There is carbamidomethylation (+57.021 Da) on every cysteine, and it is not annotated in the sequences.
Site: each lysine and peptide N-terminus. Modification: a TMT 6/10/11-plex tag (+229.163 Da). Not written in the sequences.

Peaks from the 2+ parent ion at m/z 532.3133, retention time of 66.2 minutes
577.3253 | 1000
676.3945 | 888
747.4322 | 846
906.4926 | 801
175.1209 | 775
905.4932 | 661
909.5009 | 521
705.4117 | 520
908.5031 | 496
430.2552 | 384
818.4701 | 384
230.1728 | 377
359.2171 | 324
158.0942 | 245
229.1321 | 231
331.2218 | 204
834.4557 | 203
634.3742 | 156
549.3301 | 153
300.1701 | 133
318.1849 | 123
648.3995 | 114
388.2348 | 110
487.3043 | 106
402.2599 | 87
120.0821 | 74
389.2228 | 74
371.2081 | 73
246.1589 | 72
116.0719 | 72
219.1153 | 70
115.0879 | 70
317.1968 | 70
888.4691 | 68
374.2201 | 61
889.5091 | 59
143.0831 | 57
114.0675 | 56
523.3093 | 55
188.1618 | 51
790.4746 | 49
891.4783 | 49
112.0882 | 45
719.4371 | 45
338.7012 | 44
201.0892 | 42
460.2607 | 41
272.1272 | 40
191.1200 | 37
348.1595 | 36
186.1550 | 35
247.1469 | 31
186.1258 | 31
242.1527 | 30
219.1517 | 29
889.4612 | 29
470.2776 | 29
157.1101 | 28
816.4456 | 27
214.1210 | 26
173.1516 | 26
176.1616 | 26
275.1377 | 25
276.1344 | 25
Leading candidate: EAFVAAAR
Match probability: 99%
Close rivals: none found
Bond coverage: 7 of 7 | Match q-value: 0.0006 | From protein: Fructose-1,6-bisphosphate aldolase, class II (Dhaf_4839, B8FZ82) | Position in protein: 237-244 | Stretches of unproven order: none
Annotated peaks:
577.3253 | 1000 b3+
676.3945 | 888 b4+
747.4322 | 846 b5+
906.4926 | 801 ?
175.1209 | 775 y1+
905.4932 | 661 ?
909.5009 | 521 ?
705.4117 | 520 y7+
908.5031 | 496 ?
430.2552 | 384 b2+
818.4701 | 384 b6+
230.1728 | 377 intact tag
359.2171 | 324 b1+
158.0942 | 245 y1-NH3+
229.1321 | 231 y2-NH3+
331.2218 | 204 a1+
834.4557 | 203 ?
634.3742 | 156 y6+
549.3301 | 153 a3+
300.1701 | 133 y3-NH3+
318.1849 | 123 int(AFV)
648.3995 | 114 a4+
388.2348 | 110 y4+
487.3043 | 106 y5+
402.2599 | 87 a2+
120.0821 | 74 imm(F)
389.2228 | 74 int(AFVA)
371.2081 | 73 y4-NH3+
246.1589 | 72 y2+
116.0719 | 72 ?
219.1153 | 70 int(AF)
115.0879 | 70 int(AA-CO)
317.1968 | 70 y3+
888.4691 | 68 ?
374.2201 | 61 ?
889.5091 | 59 b7+
143.0831 | 57 int(AA)
114.0675 | 56 ?
523.3093 | 55 precursor-H2O++
188.1618 | 51 ?
790.4746 | 49 a6+
891.4783 | 49 ?
112.0882 | 45 imm(R-NH3)
719.4371 | 45 a5+
338.7012 | 44 ?
201.0892 | 42 ?
460.2607 | 41 ?
272.1272 | 40 ?
191.1200 | 37 int(AF-CO)
348.1595 | 36 ?
186.1550 | 35 ?
247.1469 | 31 int(FV)
186.1258 | 31 ?
242.1527 | 30 int(VAA)
219.1517 | 29 int(FV-CO)
889.4612 | 29 ?
470.2776 | 29 y5-NH3+
157.1101 | 28 y1-H2O+
816.4456 | 27 ?
214.1210 | 26 int(AAA)
173.1516 | 26 ?
176.1616 | 26 ?
275.1377 | 25 ?
276.1344 | 25 ?

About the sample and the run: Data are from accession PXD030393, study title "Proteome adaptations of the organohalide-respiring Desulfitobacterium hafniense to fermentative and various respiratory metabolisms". The sample was prepared from Desulfitobacterium hafniense DCB-2. Sample conditions: strain: DCB-2; material: cells; extract: OFF-Gel peptide fraction; fraction: 06. Proteolysis was carried out with trypsin. Fragmentation: HCD; instrument: Orbitrap Fusion Lumos.